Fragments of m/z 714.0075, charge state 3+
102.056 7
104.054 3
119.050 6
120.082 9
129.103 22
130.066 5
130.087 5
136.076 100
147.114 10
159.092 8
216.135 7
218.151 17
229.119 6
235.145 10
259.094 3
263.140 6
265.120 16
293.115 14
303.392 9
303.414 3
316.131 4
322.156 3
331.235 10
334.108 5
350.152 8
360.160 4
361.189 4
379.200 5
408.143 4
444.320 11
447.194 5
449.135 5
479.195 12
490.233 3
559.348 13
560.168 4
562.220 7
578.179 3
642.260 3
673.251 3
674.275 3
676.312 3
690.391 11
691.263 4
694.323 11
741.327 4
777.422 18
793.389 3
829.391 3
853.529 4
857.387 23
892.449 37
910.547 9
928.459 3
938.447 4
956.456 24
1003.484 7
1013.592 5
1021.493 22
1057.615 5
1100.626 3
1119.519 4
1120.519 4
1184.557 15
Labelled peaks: Y immonium at 136.076; y8 at 892.449; b7 at 956.456; b6 at 857.387; y1-H2O at 129.103; y9 at 1021.493; y7 at 777.422; y2 at 218.151; int EY-CO at 265.120; y10 at 1184.557; int EY at 293.115; y5 at 559.348; int YWE at 479.195; b5 at 694.323; y4 at 444.320; y6 at 690.391; y1 at 147.114; int YV-CO at 235.145; y3 at 331.235; int YW at 350.152; W immonium at 159.092; E immonium at 102.056; b2 at 216.135; y9-H2O at 1003.484; int DL at 229.119; int YV at 263.140; y1-NH3 at 130.087; int SMDL at 447.194; int DSM at 334.108; int DSMD at 449.135; b3 at 379.200; b3-H2O at 361.189; b8 isotope at 1120.519; b8 at 1119.519; int YED at 408.143; b7-H2O at 938.447; int MDL at 360.160; int WE at 316.131; b5-H2O at 676.312; int YWEY at 642.260; int YW-CO at 322.156; a7 at 928.459; M immonium at 104.054; a6 at 829.391
Peptide call: SKYWEYVYEDSMDLIAK
Confidence: 99%
Formula: C99H142N20O31S; Monoisotopic mass: 2138.9871 Da; Intensity explained: 85%; Bond coverage: 14 of 16; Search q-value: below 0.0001; Order taken from the database: S1-K2, W4-E5

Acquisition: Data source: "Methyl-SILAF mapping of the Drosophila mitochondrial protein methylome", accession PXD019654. The sample material stems from Drosophila melanogaster. The enzyme used for digestion was trypsin. The fragments were produced by HCD.